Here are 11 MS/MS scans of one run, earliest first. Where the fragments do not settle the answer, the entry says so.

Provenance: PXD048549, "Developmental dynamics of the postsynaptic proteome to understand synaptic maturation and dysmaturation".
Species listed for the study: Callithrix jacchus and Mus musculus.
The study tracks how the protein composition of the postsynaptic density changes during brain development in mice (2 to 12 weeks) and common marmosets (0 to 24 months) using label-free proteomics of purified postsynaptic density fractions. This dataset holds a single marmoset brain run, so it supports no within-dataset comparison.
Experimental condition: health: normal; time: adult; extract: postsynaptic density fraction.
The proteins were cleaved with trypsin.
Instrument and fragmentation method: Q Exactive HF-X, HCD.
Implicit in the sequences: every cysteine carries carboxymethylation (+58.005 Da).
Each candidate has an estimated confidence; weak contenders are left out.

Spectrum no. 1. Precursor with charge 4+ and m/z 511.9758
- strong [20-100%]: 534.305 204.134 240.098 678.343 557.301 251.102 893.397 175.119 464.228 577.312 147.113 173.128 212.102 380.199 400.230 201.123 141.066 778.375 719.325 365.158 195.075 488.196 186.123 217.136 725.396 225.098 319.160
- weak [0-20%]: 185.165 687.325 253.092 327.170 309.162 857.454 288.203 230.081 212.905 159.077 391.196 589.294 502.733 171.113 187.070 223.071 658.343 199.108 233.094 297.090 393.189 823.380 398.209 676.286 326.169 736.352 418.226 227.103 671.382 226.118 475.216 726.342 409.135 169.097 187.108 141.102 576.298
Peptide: EQADYCVSHM(ox)KPYVDGK selected as M+1
Assignment confidence: strong
Calculated monoisotopic mass: 2042.8714 Da
Explained peaks:
y1: 147.113
y2-H2O: 186.123
y2-NH3: 187.108
y2: 204.134
b2-H2O: 240.098
y3: 319.160
y10 3+: 393.189
y4: 418.226
internal PYVD: 475.216
y10 2+: 589.294
y6: 678.343
y12-CH4SO 2+: 687.325
y12 2+: 719.325

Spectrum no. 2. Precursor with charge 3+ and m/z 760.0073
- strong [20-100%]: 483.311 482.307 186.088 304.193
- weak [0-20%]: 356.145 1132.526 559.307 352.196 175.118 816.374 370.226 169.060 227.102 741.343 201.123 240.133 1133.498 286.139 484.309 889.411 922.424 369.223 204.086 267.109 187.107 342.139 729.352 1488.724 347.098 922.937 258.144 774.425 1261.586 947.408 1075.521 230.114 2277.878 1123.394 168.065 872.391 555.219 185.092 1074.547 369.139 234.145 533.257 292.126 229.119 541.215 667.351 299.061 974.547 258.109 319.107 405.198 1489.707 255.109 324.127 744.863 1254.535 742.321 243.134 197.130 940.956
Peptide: ANCSPEEPCQQTVSKPEVSK selected as M+1
Assignment confidence: strong
Calculated monoisotopic mass: 2275.9937 Da
Organism: Callithrix jacchus
Explained peaks:
b2-NH3: 169.060
b2: 186.088
y2: 234.145
a3: 319.107
b3: 347.098
y5: 559.307
y13 2+: 744.863
y7: 774.425
y16 2+: 922.424
y9: 974.547
y13: 1488.724

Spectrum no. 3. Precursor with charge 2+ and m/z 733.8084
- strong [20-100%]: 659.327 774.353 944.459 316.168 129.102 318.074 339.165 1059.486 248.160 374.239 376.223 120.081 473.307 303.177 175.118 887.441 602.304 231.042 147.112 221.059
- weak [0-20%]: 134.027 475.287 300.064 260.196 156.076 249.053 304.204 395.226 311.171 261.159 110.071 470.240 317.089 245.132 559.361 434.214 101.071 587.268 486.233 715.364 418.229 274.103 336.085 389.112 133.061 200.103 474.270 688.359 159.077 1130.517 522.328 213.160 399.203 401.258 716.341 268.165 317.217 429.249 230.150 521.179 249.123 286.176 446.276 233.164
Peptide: CSSADGLDGPAMGAR selected as M+1
Assignment confidence: very strong
Calculated monoisotopic mass: 1464.5973 Da
Organism: Callithrix jacchus
Explained peaks:
a1: 134.027
internal SA: 159.077
y1: 175.118
a2: 221.059
b2-H2O: 231.042
b2: 249.053
internal SAD: 274.103
y3: 303.177
b3-H2O: 318.074
b3: 336.085
b4-H2O: 389.112
y4: 434.214
y6: 602.304
y7: 659.327
y8: 774.353
y9: 887.441
y10: 944.459
y11: 1059.486
y12: 1130.517

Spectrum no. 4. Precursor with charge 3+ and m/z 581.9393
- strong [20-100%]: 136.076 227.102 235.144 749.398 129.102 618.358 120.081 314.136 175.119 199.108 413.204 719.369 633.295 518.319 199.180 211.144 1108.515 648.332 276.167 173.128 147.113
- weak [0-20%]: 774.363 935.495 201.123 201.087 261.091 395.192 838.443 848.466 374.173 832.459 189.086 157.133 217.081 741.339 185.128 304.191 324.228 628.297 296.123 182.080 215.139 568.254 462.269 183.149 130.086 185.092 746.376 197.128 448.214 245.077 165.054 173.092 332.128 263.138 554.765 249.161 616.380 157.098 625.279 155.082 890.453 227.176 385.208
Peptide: YVPEFPEKEYEGEK
Assignment confidence: moderate
Explained peaks:
immonium F: 120.081
y1-H2O: 129.102
y1-NH3: 130.086
immonium Y: 136.076
y1: 147.113
a2: 235.144
b2: 263.138
internal PEF: 374.173
y9 2+: 554.765
y5: 625.279
y10 2+: 628.297
b10-NH3 2+: 633.295
y12 2+: 741.339
y9: 1108.515

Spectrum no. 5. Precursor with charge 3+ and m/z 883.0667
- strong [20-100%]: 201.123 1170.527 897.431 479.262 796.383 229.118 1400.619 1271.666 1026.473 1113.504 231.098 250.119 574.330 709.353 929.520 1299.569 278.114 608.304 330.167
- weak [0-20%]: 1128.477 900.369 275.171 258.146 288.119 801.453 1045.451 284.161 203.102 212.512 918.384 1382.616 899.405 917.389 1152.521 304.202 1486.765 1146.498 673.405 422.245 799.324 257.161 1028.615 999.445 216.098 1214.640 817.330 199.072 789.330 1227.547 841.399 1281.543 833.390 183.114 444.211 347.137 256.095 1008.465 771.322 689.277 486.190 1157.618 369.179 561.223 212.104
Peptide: DITGGSEEQGATVTEGSETSTEGFQK selected as M+2
Assignment confidence: very strong
Calculated monoisotopic mass: 2644.1624 Da
Organism: Callithrix jacchus
Explained peaks:
a2: 201.123
internal TE-CO: 203.102
internal TGG: 216.098
b2: 229.118
internal TE: 231.098
y2-H2O: 257.161
y2-NH3: 258.146
y2: 275.171
internal TEG: 288.119
b3: 330.167
b4-H2O: 369.179
y3: 422.245
b5: 444.211
y4: 479.262
y5: 608.304
y6: 709.353
b8-H2O: 771.322
b8: 789.330
y7: 796.383
y8: 897.431
b9-NH3: 900.369
b9: 917.389
b9 M+1: 918.384
y9-H2O: 1008.465
y9: 1026.473
b11: 1045.451
y10: 1113.504
b12-H2O: 1128.477
b12: 1146.498
y11-H2O: 1152.521
y11: 1170.527
b13-H2O: 1227.547
y12: 1299.569
y13-H2O: 1382.616
y13: 1400.619

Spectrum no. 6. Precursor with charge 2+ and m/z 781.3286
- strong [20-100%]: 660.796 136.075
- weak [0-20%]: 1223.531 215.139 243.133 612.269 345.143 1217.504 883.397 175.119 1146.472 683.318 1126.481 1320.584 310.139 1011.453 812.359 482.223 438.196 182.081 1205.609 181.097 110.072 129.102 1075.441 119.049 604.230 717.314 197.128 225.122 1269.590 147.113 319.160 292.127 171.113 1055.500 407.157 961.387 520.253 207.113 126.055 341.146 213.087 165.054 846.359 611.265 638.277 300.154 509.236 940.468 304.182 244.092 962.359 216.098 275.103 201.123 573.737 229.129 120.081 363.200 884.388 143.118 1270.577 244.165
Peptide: SSEYHLEDNAAYY
Assignment confidence: strong
Calculated monoisotopic mass: 1560.6369 Da
Cleavage: one end was not made by the enzyme
Explained peaks:
immonium H: 110.072
immonium Y: 136.075
y1: 182.081
y2: 345.143
b10 2+: 573.737
b5: 604.230
b6: 717.314
b7: 846.359
b8: 961.387
b9: 1075.441
b10: 1146.472
b11: 1217.504

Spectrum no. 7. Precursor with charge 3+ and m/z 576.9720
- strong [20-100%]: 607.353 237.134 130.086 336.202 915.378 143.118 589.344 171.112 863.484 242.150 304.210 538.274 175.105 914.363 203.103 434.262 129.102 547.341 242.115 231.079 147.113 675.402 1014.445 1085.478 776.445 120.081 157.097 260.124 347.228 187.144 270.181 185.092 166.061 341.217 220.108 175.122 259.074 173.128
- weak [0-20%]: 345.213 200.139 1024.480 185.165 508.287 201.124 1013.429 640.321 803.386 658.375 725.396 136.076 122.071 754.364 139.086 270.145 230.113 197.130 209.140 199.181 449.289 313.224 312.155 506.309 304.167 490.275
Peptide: VHVIGTPCSTQISSLK selected as M+1
Assignment confidence: very strong
Calculated monoisotopic mass: 1726.8924 Da
Organism: Callithrix jacchus
Explained peaks:
y1-H2O: 129.102
y1-NH3: 130.086
y1: 147.113
a2: 209.140
b2: 237.134
internal VIG: 270.181
b3: 336.202
y3: 347.228
y4: 434.262
b4: 449.289
b5: 506.309
y5: 547.341
b6-H2O: 589.344
b6: 607.353
y12 2+: 640.321
y6-NH3: 658.375
y6: 675.402
y7: 776.445
y8: 863.484
y9: 1024.480

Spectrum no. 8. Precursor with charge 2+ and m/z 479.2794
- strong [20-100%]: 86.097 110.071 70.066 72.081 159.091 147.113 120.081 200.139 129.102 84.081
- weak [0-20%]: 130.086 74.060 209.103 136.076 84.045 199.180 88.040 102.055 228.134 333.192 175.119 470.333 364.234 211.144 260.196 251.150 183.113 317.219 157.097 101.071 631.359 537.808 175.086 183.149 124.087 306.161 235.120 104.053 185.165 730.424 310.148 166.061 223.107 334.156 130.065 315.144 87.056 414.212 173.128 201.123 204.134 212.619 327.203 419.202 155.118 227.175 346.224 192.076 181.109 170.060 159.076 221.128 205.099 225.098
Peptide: NLVWQLGK
Assignment confidence: weak
Explained peaks:
immonium V: 72.081
immonium Q-NH3: 84.045
immonium K-NH3: 84.081
immonium L/I: 86.097
a1: 87.056
immonium Q: 101.071
y1-H2O: 129.102
y1-NH3: 130.086
y1: 147.113
immonium W: 159.091
a2: 200.139
y2: 204.134
b2: 228.134
y3: 317.219
b3: 327.203
internal VWQ: 414.212
y5: 631.359
y6: 730.424

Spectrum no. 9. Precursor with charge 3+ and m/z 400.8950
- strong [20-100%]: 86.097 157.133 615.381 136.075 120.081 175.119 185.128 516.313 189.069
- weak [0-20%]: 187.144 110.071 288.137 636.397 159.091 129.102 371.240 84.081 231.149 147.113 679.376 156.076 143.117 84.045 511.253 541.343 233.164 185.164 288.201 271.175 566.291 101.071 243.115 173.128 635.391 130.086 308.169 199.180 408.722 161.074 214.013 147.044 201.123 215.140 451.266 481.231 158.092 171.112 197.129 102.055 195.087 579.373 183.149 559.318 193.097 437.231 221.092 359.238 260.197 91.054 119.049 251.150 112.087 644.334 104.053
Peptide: TLLGHLDYIR
Assignment confidence: very strong
Calculated monoisotopic mass: 1199.6663 Da
Cleavage: one end was not made by the enzyme
Explained peaks:
immonium L/I: 86.097
immonium H: 110.071
immonium R-NH3: 112.087
immonium Y: 136.075
y1-NH3: 158.092
y1: 175.119
a2: 187.144
b2-H2O: 197.129
b2: 215.140
y2-NH3: 271.175
y2: 288.201
internal LGH: 308.169
y6 2+: 408.722
y7 2+: 437.231
y3: 451.266
y4: 566.291
b6: 635.391
y5: 679.376

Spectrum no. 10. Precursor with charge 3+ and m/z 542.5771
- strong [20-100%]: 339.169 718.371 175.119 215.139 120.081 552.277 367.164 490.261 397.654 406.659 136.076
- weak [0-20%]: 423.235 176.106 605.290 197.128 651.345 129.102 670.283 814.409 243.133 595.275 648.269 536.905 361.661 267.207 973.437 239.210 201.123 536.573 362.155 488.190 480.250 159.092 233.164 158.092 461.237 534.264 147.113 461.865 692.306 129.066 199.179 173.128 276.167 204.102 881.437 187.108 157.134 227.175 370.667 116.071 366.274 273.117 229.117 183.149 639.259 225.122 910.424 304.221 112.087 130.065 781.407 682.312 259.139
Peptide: ELPTAFDYVEFTR, carrying a calcium ion in place of two protons (+37.947 Da) at an undetermined site
Assignment confidence: strong
Explained peaks:
immonium R-NH3: 112.087
immonium F: 120.081
immonium Y: 136.076
y1-NH3: 158.092
y1: 175.119
a2: 215.139
b2-H2O: 225.122
b2: 243.133
y2-NH3: 259.139
y2: 276.167
y3: 423.235
y11 3+: 461.865
y4-H2O: 534.264
precursor-H2O 3+: 536.573
precursor-NH3 3+: 536.905
y4: 552.277
y5: 651.345
y6: 814.409

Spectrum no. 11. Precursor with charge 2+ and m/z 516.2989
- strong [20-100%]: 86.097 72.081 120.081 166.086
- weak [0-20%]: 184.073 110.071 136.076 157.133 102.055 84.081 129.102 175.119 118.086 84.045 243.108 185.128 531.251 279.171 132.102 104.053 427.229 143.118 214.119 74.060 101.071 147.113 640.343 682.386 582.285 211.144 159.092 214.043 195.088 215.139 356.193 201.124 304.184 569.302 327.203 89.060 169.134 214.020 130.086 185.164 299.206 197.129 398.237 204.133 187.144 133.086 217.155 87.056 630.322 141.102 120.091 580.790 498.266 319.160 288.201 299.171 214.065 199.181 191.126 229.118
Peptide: AINQIAAALF
Assignment confidence: moderate
Explained peaks:
immonium Q-NH3: 84.045
immonium L/I: 86.097
immonium N: 87.056
immonium Q: 101.071
immonium F: 120.081
a2: 157.133
y1: 166.086
b2: 185.128
internal AAA: 214.119
internal NQ: 243.108
y2: 279.171
b3: 299.171
internal IAAA: 327.203
internal INQ: 356.193
b4: 427.229
b7: 682.386